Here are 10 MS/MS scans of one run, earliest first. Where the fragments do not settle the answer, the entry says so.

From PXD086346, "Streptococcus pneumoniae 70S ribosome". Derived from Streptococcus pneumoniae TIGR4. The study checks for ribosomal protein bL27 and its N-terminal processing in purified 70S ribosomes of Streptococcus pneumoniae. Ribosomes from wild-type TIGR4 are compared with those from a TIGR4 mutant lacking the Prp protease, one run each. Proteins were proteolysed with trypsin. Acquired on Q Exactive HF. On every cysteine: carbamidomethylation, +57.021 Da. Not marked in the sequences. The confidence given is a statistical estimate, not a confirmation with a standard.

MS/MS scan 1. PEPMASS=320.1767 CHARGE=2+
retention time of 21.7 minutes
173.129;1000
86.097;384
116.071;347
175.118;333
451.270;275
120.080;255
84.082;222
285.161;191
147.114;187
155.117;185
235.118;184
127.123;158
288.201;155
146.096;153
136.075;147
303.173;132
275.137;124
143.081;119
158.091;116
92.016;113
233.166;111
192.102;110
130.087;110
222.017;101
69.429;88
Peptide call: unassigned

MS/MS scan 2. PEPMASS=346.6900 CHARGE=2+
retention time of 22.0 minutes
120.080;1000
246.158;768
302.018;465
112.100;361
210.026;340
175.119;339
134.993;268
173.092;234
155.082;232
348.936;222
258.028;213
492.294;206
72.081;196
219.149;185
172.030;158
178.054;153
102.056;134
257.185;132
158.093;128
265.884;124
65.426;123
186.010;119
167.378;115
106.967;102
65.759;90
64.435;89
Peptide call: not identified

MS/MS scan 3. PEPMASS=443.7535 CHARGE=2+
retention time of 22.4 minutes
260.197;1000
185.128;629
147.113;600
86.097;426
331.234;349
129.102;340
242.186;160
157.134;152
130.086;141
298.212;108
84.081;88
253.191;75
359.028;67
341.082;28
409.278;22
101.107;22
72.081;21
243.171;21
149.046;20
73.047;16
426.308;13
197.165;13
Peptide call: unidentified

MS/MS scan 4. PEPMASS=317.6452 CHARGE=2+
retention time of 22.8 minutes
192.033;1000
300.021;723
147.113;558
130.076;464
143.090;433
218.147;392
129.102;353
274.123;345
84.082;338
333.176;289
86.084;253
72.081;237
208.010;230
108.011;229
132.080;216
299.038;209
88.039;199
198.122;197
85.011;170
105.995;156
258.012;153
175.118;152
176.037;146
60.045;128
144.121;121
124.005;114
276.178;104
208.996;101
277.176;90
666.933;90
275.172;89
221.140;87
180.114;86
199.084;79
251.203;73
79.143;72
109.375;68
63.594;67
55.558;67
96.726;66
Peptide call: no reliable match

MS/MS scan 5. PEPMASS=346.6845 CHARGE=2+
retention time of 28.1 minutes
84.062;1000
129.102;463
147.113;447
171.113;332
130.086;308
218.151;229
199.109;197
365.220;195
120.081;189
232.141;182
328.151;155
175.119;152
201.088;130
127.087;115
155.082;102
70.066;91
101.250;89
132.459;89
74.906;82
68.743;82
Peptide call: unassigned

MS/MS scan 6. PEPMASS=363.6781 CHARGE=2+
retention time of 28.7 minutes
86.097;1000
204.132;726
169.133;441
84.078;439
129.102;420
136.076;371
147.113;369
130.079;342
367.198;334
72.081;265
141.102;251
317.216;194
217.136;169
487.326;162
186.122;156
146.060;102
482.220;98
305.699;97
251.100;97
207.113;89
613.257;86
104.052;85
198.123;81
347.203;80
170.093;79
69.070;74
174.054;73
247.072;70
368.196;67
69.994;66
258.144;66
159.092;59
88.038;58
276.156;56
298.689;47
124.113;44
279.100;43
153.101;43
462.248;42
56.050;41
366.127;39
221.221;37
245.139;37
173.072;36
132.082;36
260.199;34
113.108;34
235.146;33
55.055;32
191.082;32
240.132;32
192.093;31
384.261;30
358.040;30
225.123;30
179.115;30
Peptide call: no reliable match

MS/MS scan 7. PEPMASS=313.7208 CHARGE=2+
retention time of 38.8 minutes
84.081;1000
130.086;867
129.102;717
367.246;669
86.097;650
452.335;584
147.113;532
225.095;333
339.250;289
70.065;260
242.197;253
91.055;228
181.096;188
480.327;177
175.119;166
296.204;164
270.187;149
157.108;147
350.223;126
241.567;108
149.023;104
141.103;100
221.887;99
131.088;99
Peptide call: none found

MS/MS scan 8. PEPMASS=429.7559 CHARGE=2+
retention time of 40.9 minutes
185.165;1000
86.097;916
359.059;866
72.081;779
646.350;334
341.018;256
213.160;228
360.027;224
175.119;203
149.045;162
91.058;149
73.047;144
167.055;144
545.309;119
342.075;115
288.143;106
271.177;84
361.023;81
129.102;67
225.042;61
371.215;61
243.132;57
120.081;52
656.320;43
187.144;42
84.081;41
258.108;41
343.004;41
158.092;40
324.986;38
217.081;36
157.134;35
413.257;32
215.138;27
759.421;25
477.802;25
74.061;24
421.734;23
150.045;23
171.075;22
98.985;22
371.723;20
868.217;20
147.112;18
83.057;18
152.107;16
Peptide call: VLTDAAIR (60%)
Identified fragments: y1+ at 175.119 | y5+ at 545.309 | y6+ at 646.350 | b2+ at 213.160 | y1-NH3+ at 158.092 | y2-NH3+ at 271.177 | y4-NH3+ at 413.257 | y7-H2O++ at 371.215 | a2+ at 185.165 | internal LT-CO at 187.144 | internal LT at 215.138 | internal TD at 217.081 | internal DAA at 258.108 | immonium V at 72.081 | immonium T at 74.061 | immonium L/I at 86.097

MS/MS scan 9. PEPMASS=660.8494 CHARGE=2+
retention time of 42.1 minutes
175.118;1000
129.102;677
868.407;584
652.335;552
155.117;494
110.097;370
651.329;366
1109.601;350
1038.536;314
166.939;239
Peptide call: KKQDGYLSEPR (35%)
Identified fragments: y1+ at 175.118 | precursor-NH3++ at 652.335

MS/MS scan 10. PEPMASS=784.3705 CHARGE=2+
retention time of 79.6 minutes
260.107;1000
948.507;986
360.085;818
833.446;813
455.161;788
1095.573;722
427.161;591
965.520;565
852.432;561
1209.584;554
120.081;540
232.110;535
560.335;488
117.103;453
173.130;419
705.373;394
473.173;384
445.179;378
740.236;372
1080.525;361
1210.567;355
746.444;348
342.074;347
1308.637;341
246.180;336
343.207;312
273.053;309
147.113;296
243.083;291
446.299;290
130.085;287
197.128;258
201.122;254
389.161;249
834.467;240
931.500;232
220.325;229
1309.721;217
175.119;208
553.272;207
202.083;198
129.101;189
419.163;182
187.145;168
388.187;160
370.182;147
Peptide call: unidentified